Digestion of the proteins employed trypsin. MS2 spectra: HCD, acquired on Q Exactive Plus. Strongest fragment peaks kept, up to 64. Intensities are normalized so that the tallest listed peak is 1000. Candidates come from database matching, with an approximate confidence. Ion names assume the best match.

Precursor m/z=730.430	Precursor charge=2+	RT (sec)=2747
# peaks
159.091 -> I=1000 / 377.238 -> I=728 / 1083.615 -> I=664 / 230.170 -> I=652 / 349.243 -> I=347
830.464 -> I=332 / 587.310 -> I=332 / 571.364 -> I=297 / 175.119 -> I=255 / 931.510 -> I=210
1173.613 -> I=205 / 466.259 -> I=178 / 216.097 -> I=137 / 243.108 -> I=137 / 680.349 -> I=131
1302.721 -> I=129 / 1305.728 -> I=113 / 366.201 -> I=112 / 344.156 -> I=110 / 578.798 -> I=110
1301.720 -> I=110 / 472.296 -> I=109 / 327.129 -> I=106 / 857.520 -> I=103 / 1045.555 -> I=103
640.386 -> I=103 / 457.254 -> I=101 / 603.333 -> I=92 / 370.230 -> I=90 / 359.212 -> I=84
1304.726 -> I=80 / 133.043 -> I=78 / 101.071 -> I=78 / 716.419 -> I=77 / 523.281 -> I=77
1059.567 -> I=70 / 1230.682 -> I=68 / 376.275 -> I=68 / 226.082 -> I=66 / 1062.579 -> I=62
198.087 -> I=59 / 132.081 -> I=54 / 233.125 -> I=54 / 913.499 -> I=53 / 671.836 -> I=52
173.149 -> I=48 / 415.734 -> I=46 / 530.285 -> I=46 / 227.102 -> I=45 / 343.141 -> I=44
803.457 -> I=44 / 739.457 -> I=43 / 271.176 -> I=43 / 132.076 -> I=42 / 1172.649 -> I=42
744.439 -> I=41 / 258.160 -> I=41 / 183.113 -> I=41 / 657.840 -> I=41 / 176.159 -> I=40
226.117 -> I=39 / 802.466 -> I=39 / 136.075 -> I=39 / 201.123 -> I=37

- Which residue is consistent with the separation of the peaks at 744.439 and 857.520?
  Between the peaks lies a gap of 113.081, matching leucine or isoleucine (L/I), for which the residue mass is 113.084.

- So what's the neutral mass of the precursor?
  It is 1458.845 Da, since (m/z − 1.00728) × 2 gives that value.

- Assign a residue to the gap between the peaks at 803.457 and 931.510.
  Here the gap is 128.053, a match for glutamine (Q) with its residue mass of 128.059.

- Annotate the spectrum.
  - 101.071: Q immonium
- 175.119: y1
- 230.170: tag ion
- 271.176: y2-NH3
- 344.156: int SQQ
- 349.243: a1
- 377.238: b1
- 603.333: b3
- 716.419: b4
- 744.439: y6
- 803.457: b5
- 857.520: y7
- 913.499: b6-H2O
- 931.510: b6
- 1059.567: b7
- 1083.615: y9
- 1172.649: b8

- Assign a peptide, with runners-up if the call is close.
  - [TMT6plex]-FPEISQQILR	secure

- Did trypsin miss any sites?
  Zero.

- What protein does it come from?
  4Fe-4S dicluster domain-containing protein (E8L03_10985, A0ABX6NFS2), residues 662 to 671.

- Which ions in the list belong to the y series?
  y1, y6, y7 and y9.

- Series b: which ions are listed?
  b1, b3, b4, b5, b6, b7 and b8.